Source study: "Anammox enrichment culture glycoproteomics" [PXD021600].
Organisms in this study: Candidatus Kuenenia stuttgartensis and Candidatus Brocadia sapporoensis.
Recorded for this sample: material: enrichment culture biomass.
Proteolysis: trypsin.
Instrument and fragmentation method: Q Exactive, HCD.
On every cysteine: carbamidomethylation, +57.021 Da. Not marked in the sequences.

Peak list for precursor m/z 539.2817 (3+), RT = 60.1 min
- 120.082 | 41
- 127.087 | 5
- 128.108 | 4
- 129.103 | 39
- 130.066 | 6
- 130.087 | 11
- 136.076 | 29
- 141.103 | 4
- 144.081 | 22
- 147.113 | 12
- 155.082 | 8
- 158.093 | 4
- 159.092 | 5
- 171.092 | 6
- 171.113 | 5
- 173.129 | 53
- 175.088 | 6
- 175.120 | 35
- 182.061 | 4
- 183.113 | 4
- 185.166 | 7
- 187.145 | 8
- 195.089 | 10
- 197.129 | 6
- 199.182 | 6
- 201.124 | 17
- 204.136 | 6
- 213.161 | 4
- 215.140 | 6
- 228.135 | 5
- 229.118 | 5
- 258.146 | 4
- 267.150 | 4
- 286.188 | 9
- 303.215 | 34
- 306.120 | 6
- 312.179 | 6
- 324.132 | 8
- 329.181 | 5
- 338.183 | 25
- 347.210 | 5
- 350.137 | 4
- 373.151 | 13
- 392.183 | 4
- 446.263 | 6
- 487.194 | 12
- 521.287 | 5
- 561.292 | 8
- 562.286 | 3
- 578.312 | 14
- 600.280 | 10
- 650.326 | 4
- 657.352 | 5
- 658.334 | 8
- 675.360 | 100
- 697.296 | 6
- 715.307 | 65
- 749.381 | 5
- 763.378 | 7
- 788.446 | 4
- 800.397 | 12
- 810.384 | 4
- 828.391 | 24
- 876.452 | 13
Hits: {"HGEYLDLLPGW(diox)KR": "good"}
Modifications: dioxidation on W11 | Monoisotopic mass: 1614.8154 Da | Backbone bonds with an ion: 11 of 12 | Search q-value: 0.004 | Source protein: Hydroxylamine oxidoreductase (hao, Q1PX48) | Protein positions: 495-507 | Protein's organism: Kuenenia stuttgartiensis | Observed mass: 1614.823 Da
Fragment ions:
internal-PG-CO	127.087
Imm-Y	136.076
internal-PG	155.082
y1-NH3	158.093
Imm-W	159.092
y1	175.120
b2	195.089
internal-LD-CO	201.124
internal-LD	229.118
y2-NH3	286.188
y2	303.215
b3-H2O	306.120
b3	324.132
y5++	338.183
internal-GEY	350.137
internal-PGW(diox)	373.151
internal-YLD	392.183
b4	487.194
y3	521.287
y4	578.312
b5	600.280
y5-NH3	658.334
y5	675.360
b6-H2O	697.296
b6	715.307
y6	788.446
a7	800.397
b7-H2O	810.384
b7	828.391